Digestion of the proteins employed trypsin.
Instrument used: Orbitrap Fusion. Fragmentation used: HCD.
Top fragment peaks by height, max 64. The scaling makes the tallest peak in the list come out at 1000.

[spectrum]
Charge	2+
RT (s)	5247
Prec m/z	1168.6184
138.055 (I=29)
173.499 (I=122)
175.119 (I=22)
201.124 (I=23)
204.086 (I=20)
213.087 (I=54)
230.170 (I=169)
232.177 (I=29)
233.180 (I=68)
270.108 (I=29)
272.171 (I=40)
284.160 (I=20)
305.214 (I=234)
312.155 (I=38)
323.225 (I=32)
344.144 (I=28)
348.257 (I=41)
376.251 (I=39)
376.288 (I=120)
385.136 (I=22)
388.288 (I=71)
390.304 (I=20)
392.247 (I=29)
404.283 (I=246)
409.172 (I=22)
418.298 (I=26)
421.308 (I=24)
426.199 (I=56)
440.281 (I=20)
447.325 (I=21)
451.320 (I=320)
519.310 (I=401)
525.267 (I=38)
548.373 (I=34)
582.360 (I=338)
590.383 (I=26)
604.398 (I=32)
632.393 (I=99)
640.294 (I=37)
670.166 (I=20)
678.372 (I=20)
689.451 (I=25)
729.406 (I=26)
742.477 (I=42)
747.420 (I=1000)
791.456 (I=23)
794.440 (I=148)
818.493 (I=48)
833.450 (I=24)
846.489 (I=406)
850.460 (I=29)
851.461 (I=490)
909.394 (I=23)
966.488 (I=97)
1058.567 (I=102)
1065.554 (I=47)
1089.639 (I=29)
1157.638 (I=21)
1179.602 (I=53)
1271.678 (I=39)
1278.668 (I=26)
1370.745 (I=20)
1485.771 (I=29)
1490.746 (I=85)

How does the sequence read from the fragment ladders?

In neutral form, the 2+ precursor at m/z 1168.6184 has a mass of 2335.222 Da.

y ions read from the C-terminal end; the starting point is water plus a proton (19.018):
y1 451.320: +432.302 = K(+304.21)
y2 582.360: +131.040 = M
y4 794.440: +212.080 = a gap that fits D + P (order open)
y5 851.461: +57.021 = G
y6 966.488: +115.027 = D
y7 1065.554: +99.066 = V
y8 1179.602: +114.048 = N
y9 1278.668: +99.066 = V
y11 1490.746: +212.078 = a gap that fits D + P (order open)
Delta (MH+ - last y): 845.48 = an unassigned stretch

From a start of one proton (1.007), the b ions read from the N-terminal end:
b1 404.283: +403.276 = V with the terminal +304.21
b2 519.310: +115.027 = D
b3 632.393: +113.083 = L/I
b4 747.420: +115.027 = D
b5 846.489: +99.069 = V
b7 1058.567: +212.078 = a gap that fits D + P (order open)
b8 1157.638: +99.071 = V
b9 1271.678: +114.040 = N
b10 1370.745: +99.067 = V
b11 1485.771: +115.026 = D

What the steps support is (+304.21)-VDLDV[gap 212.078]VNVDG[gap 212.080]MK(+304.21); they leave the rest open. I and L are not distinguished.

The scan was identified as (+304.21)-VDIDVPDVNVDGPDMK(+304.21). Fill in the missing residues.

- PD: calculated 212.080, observed 212.078
- PD: calculated 212.080, observed 212.080
Its calculated mass is 2335.223 Da, and the precursor gives 2335.222.

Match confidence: near certain, 99%
Labelled peaks: 747.420: b4; 851.461: y5; 846.489: b5; 519.310: b2; 582.360: y2; 451.320: y1; 404.283: b1; 305.214: whole tag; 794.440: y4; 376.288: a1; 1058.567: b7; 632.393: b3; 966.488: y6; 1490.746: y11; 426.199: PDVN internal; 213.087: PD internal; 1179.602: y8; 818.493: a5; 1065.554: y7; 1271.678: b9; 525.267: PDVNV internal; 312.155: DVP internal; 640.294: PDVNVD internal; 604.398: a3; 270.108: DGP internal; 1485.771: b11; 344.144: DID internal; 1278.668: y9; 729.406: b4-H2O; 833.450: y5-H2O; 385.136: DGPD internal; 1157.638: b8; 1370.745: b10